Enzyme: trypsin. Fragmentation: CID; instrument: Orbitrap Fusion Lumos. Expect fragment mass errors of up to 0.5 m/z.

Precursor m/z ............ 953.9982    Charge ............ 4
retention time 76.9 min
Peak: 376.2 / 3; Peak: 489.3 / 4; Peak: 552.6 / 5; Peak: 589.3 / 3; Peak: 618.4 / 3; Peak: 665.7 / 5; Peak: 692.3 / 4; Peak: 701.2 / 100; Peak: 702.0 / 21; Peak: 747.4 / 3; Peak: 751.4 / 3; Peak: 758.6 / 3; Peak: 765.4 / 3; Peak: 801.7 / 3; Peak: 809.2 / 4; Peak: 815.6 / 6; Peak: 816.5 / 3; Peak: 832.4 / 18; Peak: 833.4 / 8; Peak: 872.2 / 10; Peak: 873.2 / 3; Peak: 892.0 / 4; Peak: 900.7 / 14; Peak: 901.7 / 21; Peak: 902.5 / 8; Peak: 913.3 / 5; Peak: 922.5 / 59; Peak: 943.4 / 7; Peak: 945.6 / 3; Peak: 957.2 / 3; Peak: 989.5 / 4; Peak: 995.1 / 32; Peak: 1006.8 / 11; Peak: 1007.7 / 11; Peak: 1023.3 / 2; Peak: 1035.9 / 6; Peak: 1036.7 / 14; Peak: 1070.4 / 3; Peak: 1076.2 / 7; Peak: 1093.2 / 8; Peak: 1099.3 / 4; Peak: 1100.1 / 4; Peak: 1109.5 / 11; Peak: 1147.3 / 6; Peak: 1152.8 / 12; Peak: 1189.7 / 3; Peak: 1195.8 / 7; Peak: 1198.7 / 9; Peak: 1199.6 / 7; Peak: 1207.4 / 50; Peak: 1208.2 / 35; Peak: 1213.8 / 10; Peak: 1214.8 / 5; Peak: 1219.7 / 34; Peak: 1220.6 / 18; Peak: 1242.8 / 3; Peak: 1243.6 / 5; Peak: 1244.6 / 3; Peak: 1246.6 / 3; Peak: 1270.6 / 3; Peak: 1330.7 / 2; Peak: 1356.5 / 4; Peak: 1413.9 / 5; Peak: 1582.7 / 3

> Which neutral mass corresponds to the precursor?
3811.964 Da, found by subtracting 1.00728 from the m/z and multiplying the difference by 4.

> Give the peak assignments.
376.2	y1
489.3	y2
618.4	y3
747.4	y4
701.2	y10²⁺
758.6	y11²⁺
809.2	y12²⁺
901.7	y14²⁺
1007.7	y16²⁺
589.3	b3
832.4	b5
872.2	b13²⁺
900.7	b14²⁺
957.2	b15²⁺
1006.8	b16²⁺
1099.3	b18²⁺
1207.4	b20²⁺
1242.8	b21²⁺
833.4	b5 isotope

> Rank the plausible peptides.
1) (tmt)-ETEQDRPSQNNTIGLVGQTDAPEVTREELK(tmt) (confident, 99%)

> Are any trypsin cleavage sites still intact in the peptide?
1, on the C-terminal side of R26.